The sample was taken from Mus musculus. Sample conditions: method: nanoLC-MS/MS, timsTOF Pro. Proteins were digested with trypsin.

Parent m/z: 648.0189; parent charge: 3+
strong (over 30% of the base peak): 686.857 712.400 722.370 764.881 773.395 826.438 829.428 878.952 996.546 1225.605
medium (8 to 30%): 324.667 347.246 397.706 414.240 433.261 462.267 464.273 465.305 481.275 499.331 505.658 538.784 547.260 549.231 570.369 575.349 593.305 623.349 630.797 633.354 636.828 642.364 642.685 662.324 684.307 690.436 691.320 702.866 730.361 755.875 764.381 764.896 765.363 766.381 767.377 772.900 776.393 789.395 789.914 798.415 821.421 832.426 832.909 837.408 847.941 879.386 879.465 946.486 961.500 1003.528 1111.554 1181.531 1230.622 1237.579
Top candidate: [Carbamidomethyl]-KVITAFNDGLNHLDSLK
Confidence: 0.65
Close rivals: K[Carbamidomethyl]VITAFNDGLNHLDSLK, 0.20
Observed mass: 1941.035 Da
Fragment ions for the first candidate:
- 575.349: y5
- 712.400: y6
- 826.438: y7
- 996.546: y9
- 1111.554: y10
- 1225.605: y11
- 686.857: y12^2+
- 722.370: y13^2+
- 772.900: y14^2+
- 829.428: y15^2+
- 878.952: y16^2+
- 499.331: b4
- 570.369: b5
- 946.486: b8
- 1003.528: b9
- 798.415: b14^2+
- 764.381: y14-NH3^2+
- 789.395: b14-H2O^2+
- 789.914: b14-NH3^2+
- 832.909: b15-H2O^2+